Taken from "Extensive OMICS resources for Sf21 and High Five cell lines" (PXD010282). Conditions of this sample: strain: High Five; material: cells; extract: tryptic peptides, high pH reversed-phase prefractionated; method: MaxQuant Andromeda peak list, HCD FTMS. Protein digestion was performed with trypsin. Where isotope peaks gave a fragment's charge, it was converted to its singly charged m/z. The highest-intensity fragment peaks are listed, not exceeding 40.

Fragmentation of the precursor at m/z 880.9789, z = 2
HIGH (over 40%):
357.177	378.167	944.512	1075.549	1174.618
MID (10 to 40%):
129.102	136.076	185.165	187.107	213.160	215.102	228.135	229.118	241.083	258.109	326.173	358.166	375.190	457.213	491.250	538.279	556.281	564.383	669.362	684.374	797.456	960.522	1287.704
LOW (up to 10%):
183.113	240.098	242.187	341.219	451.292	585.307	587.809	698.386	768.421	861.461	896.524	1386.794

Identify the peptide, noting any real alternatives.
DVYLKPEVMVLVQEV (prob. 99%)

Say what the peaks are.
136.076 [immonium Y], 185.165 [int. VL-CO], 187.107 [a2], 213.160 [int. VL], 215.102 [b2], 228.135 [int. VQ], 229.118 [y2-H2O], 240.098 [int. QE-H2O], 242.187 [int. LK], 258.109 [int. QE], 326.173 [int. PEV], 341.219 [int. LVQ], 357.177 [y3-H2O], 358.166 [y3-NH3], 375.190 [y3], 378.167 [b3], 457.213 [int. PEVM], 491.250 [b4], 538.279 [b9 2+], 556.281 [int. PEVMV], 587.809 [b10 2+], 669.362 [int. PEVMVL], 698.386 [b6-H2O], 944.512 [b8], 1075.549 [b9], 1174.618 [b10], 1287.704 [b11]

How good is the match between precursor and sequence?
Computed m/z 880.9788, giving +0.1 ppm error.

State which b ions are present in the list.
b2, b3, b4, b8, b9, b10 and b11.

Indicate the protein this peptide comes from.
UBX domain-containing protein 6 isoform X1 (LOC113499144, A0A7E5W434, Trichoplusia ni), residues 433 to 447.

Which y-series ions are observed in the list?
y3.